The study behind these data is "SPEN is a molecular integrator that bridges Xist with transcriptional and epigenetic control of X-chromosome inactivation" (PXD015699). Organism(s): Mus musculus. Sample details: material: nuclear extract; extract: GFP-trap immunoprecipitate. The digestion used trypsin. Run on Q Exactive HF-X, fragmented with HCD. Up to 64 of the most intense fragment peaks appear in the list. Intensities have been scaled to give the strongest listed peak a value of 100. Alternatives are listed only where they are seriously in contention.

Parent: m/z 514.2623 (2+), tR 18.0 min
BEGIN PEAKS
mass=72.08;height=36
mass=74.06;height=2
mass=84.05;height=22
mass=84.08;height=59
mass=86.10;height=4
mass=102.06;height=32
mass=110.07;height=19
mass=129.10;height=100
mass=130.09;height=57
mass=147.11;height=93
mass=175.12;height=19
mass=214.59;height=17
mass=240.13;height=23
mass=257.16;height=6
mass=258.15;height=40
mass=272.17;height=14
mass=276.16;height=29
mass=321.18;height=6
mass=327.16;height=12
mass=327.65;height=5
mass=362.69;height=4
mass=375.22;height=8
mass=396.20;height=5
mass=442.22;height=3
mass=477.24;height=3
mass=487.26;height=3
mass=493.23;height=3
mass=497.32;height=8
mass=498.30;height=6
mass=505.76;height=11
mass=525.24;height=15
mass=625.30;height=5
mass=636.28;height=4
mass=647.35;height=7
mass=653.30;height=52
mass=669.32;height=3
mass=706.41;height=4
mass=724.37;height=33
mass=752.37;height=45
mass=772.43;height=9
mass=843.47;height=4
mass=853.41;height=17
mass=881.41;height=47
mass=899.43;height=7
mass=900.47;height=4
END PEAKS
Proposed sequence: (pyro)-QQREQVEK
P(correct): 99%
Elemental formula: C42H70N14O16 | Theoretical neutral mass: 1026.5094 Da | Backbone bonds with an ion: 5 of 7 | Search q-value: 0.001 | From protein: Splicing factor, proline- and glutamine-rich (Sfpq, Q8VIJ6) | Residues: 495-502 | Protein's organism: Mus musculus | Order not shown by the fragments: Q1-R3
Assignments: 72.08 (Imm-V), 84.05 (a1), 84.08 (Imm-K-NH3), 102.06 (Imm-E), 129.10 (y1-H2O), 130.09 (y1-NH3), 147.11 (y1), 258.15 (y2-H2O), 276.16 (y2), 327.16 (b5++), 375.22 (y3), 396.20 (b3), 525.24 (b4), 636.28 (b5-NH3), 653.30 (b5), 724.37 (a6), 752.37 (b6), 853.41 (a7), 881.41 (b7)